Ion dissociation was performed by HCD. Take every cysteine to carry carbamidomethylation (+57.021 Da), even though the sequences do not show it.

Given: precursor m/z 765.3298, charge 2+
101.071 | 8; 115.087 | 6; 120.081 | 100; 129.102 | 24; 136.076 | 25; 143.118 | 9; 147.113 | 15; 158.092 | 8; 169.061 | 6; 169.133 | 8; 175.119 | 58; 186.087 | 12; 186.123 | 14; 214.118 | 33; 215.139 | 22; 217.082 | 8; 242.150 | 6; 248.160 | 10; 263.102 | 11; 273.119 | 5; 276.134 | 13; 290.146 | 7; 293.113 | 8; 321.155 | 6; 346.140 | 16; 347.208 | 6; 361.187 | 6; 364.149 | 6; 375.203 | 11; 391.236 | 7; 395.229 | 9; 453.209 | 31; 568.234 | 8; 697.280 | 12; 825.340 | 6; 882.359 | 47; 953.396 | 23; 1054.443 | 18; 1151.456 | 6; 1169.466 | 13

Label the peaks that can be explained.
imm(F) (120.081), y1 (175.119), y7 (882.359), b2 (214.118), y3 (453.209), imm(Y) (136.076), y8 (953.396), y9 (1054.443), int. FDT-H2O (346.140), a2 (186.123), y10 (1169.466), y5 (697.280), int. GQ (186.087), int. FD (263.102), y1-NH3 (158.092), y4 (568.234), int. DT (217.082), imm(Q) (101.071), y2 (290.146), b3 (361.187), y6 (825.340), int. FDT (364.149), y10-H2O (1151.456), y2-NH3 (273.119)

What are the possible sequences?
[+43.0058]-GLFDTAGQEDYDR
Confidence: 0.99

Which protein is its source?
Cell division control protein 42 homolog (CDC42, P60953), residues 54 to 66.

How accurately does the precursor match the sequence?
Theory gives m/z 765.3288; the error is then +1.3 ppm.

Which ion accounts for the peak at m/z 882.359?
The signal at m/z 882.359 is annotated y7: the last 7 residues (GQEDYDR), charge 1+.